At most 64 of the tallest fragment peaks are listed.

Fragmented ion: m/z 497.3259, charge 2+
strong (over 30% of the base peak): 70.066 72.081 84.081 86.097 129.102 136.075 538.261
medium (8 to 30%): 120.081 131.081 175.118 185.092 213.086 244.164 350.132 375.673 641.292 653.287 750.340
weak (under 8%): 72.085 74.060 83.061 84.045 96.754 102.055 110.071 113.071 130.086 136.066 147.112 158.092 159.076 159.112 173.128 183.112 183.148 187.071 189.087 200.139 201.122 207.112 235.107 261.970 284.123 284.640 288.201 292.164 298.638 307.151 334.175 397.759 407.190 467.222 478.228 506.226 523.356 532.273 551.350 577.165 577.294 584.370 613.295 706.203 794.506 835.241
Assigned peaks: 147.112 is y1 +K, 244.164 is y2 +P, 584.370 is y5 +LNI, 794.506 is y7 +PI, 397.759 is y7++, 200.139 is b2 +KA, 523.356 is b5 +PIL, 129.102 is y1-H2O, 130.086 is y1-NH3, 183.112 is b2-NH3, 551.350 is PILNI internal, 70.066 is imm(P), 84.081 is imm(K-NH3), 86.097 is imm(L/I)
Suggested sequence: KAPILNIPK
Match probability: 0.98
PTMs: none
Molecular formula: C47H84N12O11
Backbone bonds with an ion: 5 of 8
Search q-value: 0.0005
Protein match: Ribosome biogenesis regulatory protein (TRIADDRAFT_52982, B3RMZ7)
Location: 287-295
Probable second peptide in the scan: YKDAYVPDAYER, 3+, precursor 497.24. Ions: 175.118 is y1, 292.164 is b2, 407.190 is b3, 467.222 is y3, 478.228 is b4, 538.261 is y4, 641.292 is b5, 653.287 is y5, 750.340 is y6

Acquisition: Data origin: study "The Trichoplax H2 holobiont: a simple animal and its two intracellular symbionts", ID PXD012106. Material from Trichoplax sp. H2 was analysed. Sample details: material: whole animals. Peptides were produced with trypsin as the protease. Recorded with HCD fragmentation (instrument: Q Exactive).